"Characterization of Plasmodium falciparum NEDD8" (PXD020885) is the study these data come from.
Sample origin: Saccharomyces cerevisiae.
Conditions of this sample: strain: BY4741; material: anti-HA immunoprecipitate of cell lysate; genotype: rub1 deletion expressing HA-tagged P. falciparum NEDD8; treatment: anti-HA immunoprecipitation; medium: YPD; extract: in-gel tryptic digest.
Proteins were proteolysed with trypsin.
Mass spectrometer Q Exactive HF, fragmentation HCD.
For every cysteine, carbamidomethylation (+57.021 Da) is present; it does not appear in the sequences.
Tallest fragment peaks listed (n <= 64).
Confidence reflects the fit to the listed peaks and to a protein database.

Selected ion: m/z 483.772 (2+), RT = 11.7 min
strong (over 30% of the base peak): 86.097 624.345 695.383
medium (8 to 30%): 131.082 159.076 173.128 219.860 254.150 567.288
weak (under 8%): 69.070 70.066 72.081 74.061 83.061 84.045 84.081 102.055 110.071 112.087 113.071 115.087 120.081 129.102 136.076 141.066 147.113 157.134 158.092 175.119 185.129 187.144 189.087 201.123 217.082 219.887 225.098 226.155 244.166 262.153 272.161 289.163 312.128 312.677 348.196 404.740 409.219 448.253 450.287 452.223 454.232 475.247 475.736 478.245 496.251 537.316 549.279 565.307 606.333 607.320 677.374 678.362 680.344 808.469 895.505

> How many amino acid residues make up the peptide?
Peptide length = 9 residues.

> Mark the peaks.
147.11 y1 +K | 450.29 y3 +FR | 537.32 y4 +S | 624.35 y5 +S | 312.68 y5 2+ | 695.38 y6 +A | 348.20 y6 2+ | 808.47 y7 +I | 404.74 y7 2+ | 895.51 y8 +S | 448.25 y8 2+ | 159.08 b2 +AS | 272.16 b3 +I | 129.10 y1-H2O | 606.33 y5-H2O | 607.32 y5-NH3 | 677.37 y6-H2O | 678.36 y6-NH3 | 141.07 b2-H2O | 254.15 b3-H2O | 131.08 a2 | 244.17 a3 | 157.13 internal-IA-CO | 173.13 internal-SI-CO | 185.13 internal-IA | 201.12 internal-SI | 478.25 internal-SSFR | 84.08 immonium K-NH3 | 86.10 immonium L/I | 112.09 immonium R-NH3 | 120.08 immonium F

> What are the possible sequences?
ASIASSFRK
P(correct): 99%